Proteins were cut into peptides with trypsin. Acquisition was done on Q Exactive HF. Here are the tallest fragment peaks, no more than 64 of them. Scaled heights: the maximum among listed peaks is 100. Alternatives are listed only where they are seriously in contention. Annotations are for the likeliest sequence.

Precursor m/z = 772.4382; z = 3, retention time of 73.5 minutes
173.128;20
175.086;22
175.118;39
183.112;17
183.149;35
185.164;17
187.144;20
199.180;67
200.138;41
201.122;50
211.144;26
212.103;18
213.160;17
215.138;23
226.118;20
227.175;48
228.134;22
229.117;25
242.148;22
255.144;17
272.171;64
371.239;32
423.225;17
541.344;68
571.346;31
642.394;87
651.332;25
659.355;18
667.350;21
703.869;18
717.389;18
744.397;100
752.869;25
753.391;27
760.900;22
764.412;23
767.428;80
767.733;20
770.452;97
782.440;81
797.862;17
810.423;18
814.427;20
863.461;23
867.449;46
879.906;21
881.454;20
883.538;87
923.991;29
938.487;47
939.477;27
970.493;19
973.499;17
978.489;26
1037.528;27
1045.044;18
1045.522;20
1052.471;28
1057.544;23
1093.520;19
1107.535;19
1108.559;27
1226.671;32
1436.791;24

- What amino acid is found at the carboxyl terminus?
  The residue is arginine (R).

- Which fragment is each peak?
  175.118 [y1], 272.171 [y2], 371.239 [y3], 541.344 [y5], 642.394 [y6], 770.452 [y7], 883.538 [y8], 1226.671 [y11], 1436.791 [y13], 767.428 [y14²⁺], 227.175 [b2], 571.346 [b5], 782.440 [b7], 667.350 [b12²⁺], 255.144 [y2-NH3], 764.412 [b14-H2O²⁺], 199.180 [a2], 173.128 [internal-LS-CO], 183.112 [internal-LS-H2O], 183.149 [internal-PI-CO], 185.164 [internal-VI-CO], 201.122 [internal-LS], 211.144 [internal-PI], 212.103 [internal-PN], 213.160 [internal-VI], 229.117 [internal-ID], 242.148 [internal-IQ], 423.225 [internal-PPID], 651.332 [internal-PPIDEV]

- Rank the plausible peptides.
  LLSKEPNPPIDEVIQTGIVPR
Posterior probability: 0.99

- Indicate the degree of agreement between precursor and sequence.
  Expected m/z 772.4372; deviation +1.3 ppm.

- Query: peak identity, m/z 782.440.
  m/z 782.440 represents b7, namely the first 7 residues (LLSKEPN), charge 1+.

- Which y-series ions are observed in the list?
  y1, y2, y3, y5, y6, y7, y8, y11, y13 and y14.

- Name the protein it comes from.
  Importin subunit alpha (100115840, A0A7M7G5U8), residues 101 to 121.